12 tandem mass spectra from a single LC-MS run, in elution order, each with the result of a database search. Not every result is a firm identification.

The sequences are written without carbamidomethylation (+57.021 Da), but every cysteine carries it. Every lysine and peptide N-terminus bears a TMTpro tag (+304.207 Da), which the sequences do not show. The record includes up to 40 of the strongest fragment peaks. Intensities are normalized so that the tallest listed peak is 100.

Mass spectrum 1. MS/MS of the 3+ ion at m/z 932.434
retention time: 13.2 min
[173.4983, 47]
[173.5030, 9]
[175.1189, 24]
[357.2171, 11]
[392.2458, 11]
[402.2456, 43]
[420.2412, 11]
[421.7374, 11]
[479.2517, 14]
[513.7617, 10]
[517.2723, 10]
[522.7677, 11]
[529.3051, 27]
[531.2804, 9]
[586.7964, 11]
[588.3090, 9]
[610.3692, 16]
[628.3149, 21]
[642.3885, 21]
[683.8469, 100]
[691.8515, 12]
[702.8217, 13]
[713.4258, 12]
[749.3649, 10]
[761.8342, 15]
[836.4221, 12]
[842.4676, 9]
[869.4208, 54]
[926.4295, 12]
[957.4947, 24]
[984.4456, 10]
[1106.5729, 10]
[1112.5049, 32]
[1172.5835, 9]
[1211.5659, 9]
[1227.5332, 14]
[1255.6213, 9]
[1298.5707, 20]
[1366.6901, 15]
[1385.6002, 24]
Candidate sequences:
1. SHLAEDSQTHSADGADGSHADLNR, probability 99%
Annotation: 175.1189: y1 | 357.2171: b4(2+) | 392.2458: b1 | 402.2456: y3 | 421.7374: b5(2+) | 479.2517: b6(2+) | 513.7617: b7-18(2+) | 517.2723: y4 | 522.7677: b7(2+) | 529.3051: b2 | 586.7964: b8(2+) | 588.3090: y5 | 628.3149: b9-18(2+) | 642.3885: b3 | 713.4258: b4 | 749.3649: b11(2+) | 761.8342: y15(2+) | 842.4676: b5 | 869.4208: y8 | 926.4295: p-18(3+) | 957.4947: b6 | 984.4456: y9 | 1112.5049: y11 | 1172.5835: b8 | 1227.5332: y12 | 1255.6213: b9-18 | 1298.5707: y13 | 1385.6002: y14

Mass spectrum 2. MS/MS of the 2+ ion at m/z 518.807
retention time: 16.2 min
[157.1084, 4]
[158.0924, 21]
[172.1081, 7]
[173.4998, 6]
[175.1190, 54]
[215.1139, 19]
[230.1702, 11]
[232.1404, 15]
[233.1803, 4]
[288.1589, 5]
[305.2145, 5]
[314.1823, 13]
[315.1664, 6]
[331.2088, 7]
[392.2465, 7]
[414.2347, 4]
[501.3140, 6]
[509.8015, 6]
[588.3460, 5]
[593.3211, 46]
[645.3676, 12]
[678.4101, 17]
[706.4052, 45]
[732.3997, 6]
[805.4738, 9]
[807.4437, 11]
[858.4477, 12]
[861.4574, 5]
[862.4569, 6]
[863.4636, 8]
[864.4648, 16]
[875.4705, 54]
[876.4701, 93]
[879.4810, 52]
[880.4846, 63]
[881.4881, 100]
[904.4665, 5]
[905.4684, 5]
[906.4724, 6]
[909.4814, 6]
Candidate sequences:
1. SGSGLVGR, probability 99%
Annotation: 157.1084: y1-18 | 158.0924: y1-17 | 175.1190: y1 | 215.1139: y2-17 | 232.1404: y2 | 305.2145: whole tag | 314.1823: y3-17 | 315.1664: int. GSGL | 331.2088: y3 | 392.2465: b1 | 501.3140: y5 | 509.8015: p-18(2+) | 588.3460: y6 | 593.3211: b4 | 645.3676: y7 | 678.4101: a5 | 706.4052: b5 | 805.4738: b6

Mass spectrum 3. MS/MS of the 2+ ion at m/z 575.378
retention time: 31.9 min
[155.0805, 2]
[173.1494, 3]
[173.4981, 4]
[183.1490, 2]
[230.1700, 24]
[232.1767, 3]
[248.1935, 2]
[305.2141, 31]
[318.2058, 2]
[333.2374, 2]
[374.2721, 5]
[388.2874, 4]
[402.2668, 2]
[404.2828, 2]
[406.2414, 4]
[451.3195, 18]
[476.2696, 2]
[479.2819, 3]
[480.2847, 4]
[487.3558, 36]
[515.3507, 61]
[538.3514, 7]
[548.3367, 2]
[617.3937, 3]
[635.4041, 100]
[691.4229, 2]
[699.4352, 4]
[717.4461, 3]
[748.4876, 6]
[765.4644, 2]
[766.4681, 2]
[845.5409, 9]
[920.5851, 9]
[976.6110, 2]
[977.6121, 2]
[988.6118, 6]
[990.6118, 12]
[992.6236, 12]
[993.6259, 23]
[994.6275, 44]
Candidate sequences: not identified

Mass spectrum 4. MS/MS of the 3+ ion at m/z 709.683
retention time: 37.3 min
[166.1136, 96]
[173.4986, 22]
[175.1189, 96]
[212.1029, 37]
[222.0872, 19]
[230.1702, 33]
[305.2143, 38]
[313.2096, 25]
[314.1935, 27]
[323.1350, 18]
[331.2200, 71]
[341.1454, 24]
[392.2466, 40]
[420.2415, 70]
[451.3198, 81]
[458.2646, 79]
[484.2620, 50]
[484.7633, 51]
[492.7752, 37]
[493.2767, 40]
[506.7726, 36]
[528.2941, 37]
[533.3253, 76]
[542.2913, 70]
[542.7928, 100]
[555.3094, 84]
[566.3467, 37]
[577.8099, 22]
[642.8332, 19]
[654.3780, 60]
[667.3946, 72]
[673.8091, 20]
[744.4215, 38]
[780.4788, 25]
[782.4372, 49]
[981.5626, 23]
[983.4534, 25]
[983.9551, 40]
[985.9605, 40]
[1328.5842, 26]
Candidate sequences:
1. SYVQPNEVCNWDRR, probability 90%
Annotation: 166.1136: y2(2+) | 175.1189: y1 | 305.2143: whole tag | 313.2096: y2-18 | 314.1935: y2-17 | 323.1350: int. PNE-18 | 331.2200: y2 | 341.1454: int. PNE | 392.2466: b1 | 555.3094: b2 | 654.3780: b3 | 782.4372: b4 | 1328.5842: y10-17

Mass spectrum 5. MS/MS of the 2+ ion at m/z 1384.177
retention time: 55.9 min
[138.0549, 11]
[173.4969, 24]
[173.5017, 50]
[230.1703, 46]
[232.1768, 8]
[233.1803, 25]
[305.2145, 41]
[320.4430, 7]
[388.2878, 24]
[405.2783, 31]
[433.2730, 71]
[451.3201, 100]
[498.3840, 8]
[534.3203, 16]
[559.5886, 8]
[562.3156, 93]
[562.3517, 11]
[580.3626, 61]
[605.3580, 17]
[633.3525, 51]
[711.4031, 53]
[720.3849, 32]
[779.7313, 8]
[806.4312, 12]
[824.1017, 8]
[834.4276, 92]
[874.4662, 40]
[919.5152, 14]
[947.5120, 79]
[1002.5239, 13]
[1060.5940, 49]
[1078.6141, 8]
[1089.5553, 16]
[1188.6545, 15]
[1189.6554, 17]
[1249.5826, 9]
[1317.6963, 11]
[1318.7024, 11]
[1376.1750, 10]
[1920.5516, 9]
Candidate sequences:
1. QEASNLLQESNCSQYMEK, probability 99%
Annotation: 305.2145: whole tag | 405.2783: a1 | 433.2730: b1 | 451.3201: y1 | 534.3203: a2 | 562.3156: b2 | 562.3517: y2-18 | 580.3626: y2 | 605.3580: a3 | 633.3525: b3 | 711.4031: y3 | 720.3849: b4 | 806.4312: a5 | 834.4276: b5 | 874.4662: y4 | 919.5152: a6 | 947.5120: b6 | 1002.5239: y5 | 1060.5940: b7 | 1089.5553: y6 | 1188.6545: b8 | 1189.6554: b8 13C | 1249.5826: y7 | 1317.6963: b9 | 1318.7024: b9 13C

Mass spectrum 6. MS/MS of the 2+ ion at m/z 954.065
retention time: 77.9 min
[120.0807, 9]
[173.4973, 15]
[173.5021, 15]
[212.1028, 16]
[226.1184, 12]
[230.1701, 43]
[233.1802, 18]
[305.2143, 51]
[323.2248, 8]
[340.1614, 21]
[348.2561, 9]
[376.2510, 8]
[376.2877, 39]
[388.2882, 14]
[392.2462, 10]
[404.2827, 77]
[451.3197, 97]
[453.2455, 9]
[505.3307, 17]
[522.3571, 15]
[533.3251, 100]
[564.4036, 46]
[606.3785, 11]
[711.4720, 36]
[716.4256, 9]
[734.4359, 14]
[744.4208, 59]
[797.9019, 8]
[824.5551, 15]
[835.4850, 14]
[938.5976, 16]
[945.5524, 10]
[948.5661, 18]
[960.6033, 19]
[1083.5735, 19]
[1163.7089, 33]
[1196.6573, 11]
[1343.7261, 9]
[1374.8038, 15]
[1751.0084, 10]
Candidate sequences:
1. VEPNPQNLFLK, probability 99%
Annotation: 120.0807: F immonium | 212.1028: int. PN | 226.1184: int. PQ | 305.2143: whole tag | 340.1614: int. NPQ | 376.2877: a1 | 404.2827: b1 | 451.3197: y1 | 453.2455: int. PQNL | 505.3307: a2 | 533.3251: b2 | 564.4036: y2 | 711.4720: y3 | 716.4256: a4 | 744.4208: b4 | 824.5551: y4 | 938.5976: y5 | 945.5524: p-17(2+) | 1083.5735: b7 | 1163.7089: y7 | 1196.6573: b8 | 1343.7261: b9 | 1374.8038: y9

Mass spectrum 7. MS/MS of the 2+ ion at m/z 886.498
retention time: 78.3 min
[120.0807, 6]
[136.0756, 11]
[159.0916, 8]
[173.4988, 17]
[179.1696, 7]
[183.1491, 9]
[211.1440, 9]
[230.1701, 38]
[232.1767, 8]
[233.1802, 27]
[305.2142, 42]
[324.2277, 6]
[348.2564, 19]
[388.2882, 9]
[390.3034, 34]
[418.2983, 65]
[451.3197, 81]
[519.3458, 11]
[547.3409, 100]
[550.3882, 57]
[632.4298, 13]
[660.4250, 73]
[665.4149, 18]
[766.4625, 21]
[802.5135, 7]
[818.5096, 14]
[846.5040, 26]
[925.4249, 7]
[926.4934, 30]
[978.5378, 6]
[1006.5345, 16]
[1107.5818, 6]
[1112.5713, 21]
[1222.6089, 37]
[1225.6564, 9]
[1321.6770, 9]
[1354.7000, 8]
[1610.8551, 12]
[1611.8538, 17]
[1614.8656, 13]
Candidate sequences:
1. LELWCTDVK, probability 99%
Annotation: 159.0916: W immonium | 305.2142: whole tag | 390.3034: a1 | 418.2983: b1 | 451.3197: y1 | 519.3458: a2 | 547.3409: b2 | 550.3882: y2 | 632.4298: a3 | 660.4250: b3 | 665.4149: y3 | 766.4625: y4 | 818.5096: a4 | 846.5040: b4 | 926.4934: y5 | 978.5378: a5 | 1006.5345: b5 | 1107.5818: b6 | 1112.5713: y6 | 1222.6089: b7 | 1225.6564: y7 | 1321.6770: b8 | 1354.7000: y8

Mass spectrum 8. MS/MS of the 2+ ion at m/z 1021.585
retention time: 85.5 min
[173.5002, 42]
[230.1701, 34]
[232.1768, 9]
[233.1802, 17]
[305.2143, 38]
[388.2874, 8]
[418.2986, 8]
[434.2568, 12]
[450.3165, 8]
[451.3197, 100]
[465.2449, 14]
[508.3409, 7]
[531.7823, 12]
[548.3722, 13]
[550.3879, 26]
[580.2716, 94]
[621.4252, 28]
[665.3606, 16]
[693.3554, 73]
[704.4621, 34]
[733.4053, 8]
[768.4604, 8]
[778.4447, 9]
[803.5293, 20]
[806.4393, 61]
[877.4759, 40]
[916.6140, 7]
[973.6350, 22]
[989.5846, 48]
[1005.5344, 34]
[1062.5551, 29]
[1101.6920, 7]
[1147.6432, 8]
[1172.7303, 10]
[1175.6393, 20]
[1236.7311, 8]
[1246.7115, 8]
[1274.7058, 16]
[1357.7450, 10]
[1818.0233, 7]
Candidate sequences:
1. CDIIAQGIVM[Oxidation]AVK, probability 99%
Annotation: 305.2143: whole tag | 451.3197: y1 | 465.2449: b1 | 550.3879: y2 | 580.2716: b2 | 621.4252: y3 | 665.3606: a3 | 693.3554: b3 | 704.4621: y4-64 | 768.4604: y4 | 778.4447: a4 | 803.5293: y5-64 | 806.4393: b4 | 877.4759: b5 | 916.6140: y6-64 | 973.6350: y7-64 | 989.5846: p-64(2+) | 1005.5344: b6 | 1062.5551: b7 | 1101.6920: y8-64 | 1147.6432: a8 | 1172.7303: y9-64 | 1175.6393: b8 | 1236.7311: y9 | 1246.7115: a9 | 1274.7058: b9 | 1357.7450: b10-64

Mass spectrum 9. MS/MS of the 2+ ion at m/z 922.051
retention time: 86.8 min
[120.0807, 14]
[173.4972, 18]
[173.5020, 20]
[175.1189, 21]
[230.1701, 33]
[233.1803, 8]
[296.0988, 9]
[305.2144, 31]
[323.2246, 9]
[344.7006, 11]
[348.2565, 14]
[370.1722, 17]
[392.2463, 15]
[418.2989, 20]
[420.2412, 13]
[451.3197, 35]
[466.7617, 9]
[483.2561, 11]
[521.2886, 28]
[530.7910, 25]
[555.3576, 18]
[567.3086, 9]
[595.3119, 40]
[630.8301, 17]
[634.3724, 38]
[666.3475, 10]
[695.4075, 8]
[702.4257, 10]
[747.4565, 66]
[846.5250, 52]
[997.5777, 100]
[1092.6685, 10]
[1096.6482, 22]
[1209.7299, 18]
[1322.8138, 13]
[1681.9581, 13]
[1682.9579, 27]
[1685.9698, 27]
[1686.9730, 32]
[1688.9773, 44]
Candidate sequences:
1. SELLVPGSQLVLGAR, probability 90%
Annotation: 175.1189: y1 | 305.2144: whole tag | 370.1722: int. PGSQ | 392.2463: b1 | 483.2561: int. PGSQL | 521.2886: b2 | 634.3724: b3 | 747.4565: b4 | 846.5250: b5 | 997.5777: y10 | 1096.6482: y11 | 1209.7299: y12 | 1322.8138: y13

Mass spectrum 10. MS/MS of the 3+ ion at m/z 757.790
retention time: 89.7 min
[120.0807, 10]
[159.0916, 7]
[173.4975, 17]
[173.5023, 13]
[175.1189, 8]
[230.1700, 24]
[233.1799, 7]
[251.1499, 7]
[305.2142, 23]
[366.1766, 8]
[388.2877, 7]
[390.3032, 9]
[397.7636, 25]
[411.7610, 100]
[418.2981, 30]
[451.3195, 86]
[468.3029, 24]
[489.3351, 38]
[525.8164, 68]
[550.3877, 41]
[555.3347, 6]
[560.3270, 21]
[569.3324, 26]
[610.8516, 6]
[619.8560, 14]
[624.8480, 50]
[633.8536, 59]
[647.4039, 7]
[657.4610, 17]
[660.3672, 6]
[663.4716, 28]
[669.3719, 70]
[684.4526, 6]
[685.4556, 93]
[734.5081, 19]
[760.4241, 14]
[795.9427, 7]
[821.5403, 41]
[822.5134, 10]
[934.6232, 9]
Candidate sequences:
1. IAPVHIDSEAISALVK, probability 99%
Annotation: 251.1499: int. HI | 305.2142: whole tag | 366.1766: int. HID | 390.3032: a1 | 411.7610: b5(2+) | 418.2981: b1 | 451.3195: y1 | 468.3029: b6(2+) | 489.3351: b2 | 525.8164: b7(2+) | 550.3877: y2 | 560.3270: b8-18(2+) | 569.3324: b8(2+) | 624.8480: b9-18(2+) | 633.8536: b9(2+) | 657.4610: a4 | 660.3672: b10-18(2+) | 663.4716: y3 | 669.3719: b10(2+) | 685.4556: b4 | 734.5081: y4 | 760.4241: b12-18(2+) | 795.9427: b13-18(2+) | 821.5403: y5 | 822.5134: b5 | 934.6232: y6

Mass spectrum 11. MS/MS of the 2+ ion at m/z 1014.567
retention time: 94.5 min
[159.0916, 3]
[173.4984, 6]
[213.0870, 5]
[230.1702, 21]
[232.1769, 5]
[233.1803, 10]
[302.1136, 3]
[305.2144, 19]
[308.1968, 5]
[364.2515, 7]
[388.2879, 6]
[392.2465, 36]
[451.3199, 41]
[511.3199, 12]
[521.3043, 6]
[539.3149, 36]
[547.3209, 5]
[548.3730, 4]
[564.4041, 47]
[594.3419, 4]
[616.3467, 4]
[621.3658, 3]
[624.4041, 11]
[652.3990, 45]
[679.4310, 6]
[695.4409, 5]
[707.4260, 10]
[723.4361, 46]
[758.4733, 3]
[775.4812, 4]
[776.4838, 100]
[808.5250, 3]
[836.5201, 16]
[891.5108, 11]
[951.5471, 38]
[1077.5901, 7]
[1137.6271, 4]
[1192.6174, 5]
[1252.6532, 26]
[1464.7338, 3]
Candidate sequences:
1. SFLALDWDPDLK, probability 99%
Annotation: 159.0916: W immonium | 213.0870: int. DP | 302.1136: int. DW | 305.2144: whole tag | 364.2515: a1 | 392.2465: b1 | 451.3199: y1 | 511.3199: a2 | 521.3043: b2-18 | 539.3149: b2 | 564.4041: y2 | 624.4041: a3 | 652.3990: b3 | 679.4310: y3 | 695.4409: a4 | 723.4361: b4 | 758.4733: y4-18 | 776.4838: y4 | 808.5250: a5 | 836.5201: b5 | 891.5108: y5 | 951.5471: b6 | 1077.5901: y6 | 1137.6271: b7 | 1192.6174: y7 | 1252.6532: b8 | 1464.7338: b10

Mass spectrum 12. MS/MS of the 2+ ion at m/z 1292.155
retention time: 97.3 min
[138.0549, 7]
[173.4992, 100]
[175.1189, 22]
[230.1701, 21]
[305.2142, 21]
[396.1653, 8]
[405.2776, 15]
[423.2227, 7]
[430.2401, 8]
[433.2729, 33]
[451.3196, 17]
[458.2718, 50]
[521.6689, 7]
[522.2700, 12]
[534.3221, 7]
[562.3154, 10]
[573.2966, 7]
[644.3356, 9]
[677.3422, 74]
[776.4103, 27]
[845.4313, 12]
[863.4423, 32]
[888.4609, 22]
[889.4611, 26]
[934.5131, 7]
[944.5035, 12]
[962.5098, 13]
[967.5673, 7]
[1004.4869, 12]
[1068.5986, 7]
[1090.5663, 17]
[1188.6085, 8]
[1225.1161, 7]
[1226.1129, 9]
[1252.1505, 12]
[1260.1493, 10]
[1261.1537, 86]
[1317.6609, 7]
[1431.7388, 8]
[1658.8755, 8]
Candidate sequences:
1. QEDVSVQLEALDIMADM[Oxidation]LSR, probability 90%
Annotation: 175.1189: y1 | 305.2142: whole tag | 405.2776: a1 | 433.2729: b1 | 458.2718: y4-64 | 522.2700: y4 | 534.3221: a2 | 562.3154: b2 | 573.2966: y5-64 | 644.3356: y6-64 | 677.3422: b3 | 776.4103: b4 | 845.4313: b5-18 | 863.4423: b5 | 888.4609: y8-64 | 934.5131: a6 | 944.5035: b6-18 | 962.5098: b6 | 1090.5663: b7 | 1260.1493: p-64(2+)

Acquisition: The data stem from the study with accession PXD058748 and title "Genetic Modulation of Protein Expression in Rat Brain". Origin (species): Rattus norvegicus. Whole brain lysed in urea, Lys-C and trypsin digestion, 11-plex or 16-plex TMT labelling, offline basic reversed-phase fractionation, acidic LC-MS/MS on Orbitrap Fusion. The sample: material: whole brain. Proteolytic enzyme: trypsin. The mass spectrometer used was Orbitrap Fusion, with HCD as the fragmentation method.